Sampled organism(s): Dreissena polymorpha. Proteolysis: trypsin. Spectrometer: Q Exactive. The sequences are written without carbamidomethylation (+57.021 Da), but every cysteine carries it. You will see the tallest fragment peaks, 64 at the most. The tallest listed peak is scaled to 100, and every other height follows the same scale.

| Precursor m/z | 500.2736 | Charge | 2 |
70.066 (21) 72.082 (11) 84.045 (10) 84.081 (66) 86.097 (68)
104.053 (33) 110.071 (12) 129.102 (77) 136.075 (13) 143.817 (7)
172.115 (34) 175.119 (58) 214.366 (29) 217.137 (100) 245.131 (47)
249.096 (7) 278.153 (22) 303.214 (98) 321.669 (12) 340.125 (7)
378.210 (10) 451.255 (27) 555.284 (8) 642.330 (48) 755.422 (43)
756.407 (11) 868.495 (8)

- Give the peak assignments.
  175.119 y1 +R
303.214 y2 +K
278.153 y4++ +HD
642.330 y5 +S
321.669 y5++
755.422 y6 +L
378.210 y6++
868.495 y7 +L
245.131 b2 +ML
217.137 a2
340.125 int SHD
84.081 immonium K-NH3
86.097 immonium L/I
104.053 immonium M
110.071 immonium H

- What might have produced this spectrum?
  MLLSHDKR
Conf.: 0.99

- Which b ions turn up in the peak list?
  b2.

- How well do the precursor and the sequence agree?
  The computed m/z is 500.2738; the error is therefore -0.5 ppm.

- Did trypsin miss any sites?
  No cut occurred after K7, so the count is 1.

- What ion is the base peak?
  mz=217.137; ion=a2; description=the first 2 residues (ML), charge 1+, minus CO